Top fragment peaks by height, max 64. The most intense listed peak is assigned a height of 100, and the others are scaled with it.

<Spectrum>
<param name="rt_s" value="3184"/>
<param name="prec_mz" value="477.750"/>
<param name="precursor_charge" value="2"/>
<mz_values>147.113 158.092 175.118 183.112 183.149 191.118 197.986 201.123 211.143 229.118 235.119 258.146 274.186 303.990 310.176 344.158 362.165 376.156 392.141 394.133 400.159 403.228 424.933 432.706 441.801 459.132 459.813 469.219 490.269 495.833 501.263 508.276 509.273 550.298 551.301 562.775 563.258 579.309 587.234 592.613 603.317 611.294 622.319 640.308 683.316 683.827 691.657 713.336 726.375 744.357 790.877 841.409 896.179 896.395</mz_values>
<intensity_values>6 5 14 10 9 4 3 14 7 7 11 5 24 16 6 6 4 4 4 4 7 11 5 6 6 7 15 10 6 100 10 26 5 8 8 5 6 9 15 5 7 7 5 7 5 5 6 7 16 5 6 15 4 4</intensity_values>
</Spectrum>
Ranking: {"LDFAPTYK": "almost certain, 99%"}
Chemical formula: C46H67N9O13
Calculated monoisotopic mass: 953.4858 Da
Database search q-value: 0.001
Protein match: Synaptojanin-1 (synj1, A0A8M2B1N6)
Protein positions: 783-790
Protein's organism: Danio rerio
Identified fragments:
  147.113 y1
  201.123 a2
  229.118 b2
  310.176 y2
  490.269 y4-H2O
  508.276 y4
  579.309 y5
  726.375 y6
  841.409 y7

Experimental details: The sample analysed here came from Danio rerio. Experimental condition: material: photoreceptor outer segments (retina); genotype: wild type sibling; time: adult, 5 months; extract: sucrose gradient enriched outer segments. Enzymatic digestion was performed using trypsin. The instrument in this experiment was Q Exactive HF; ions were fragmented by HCD.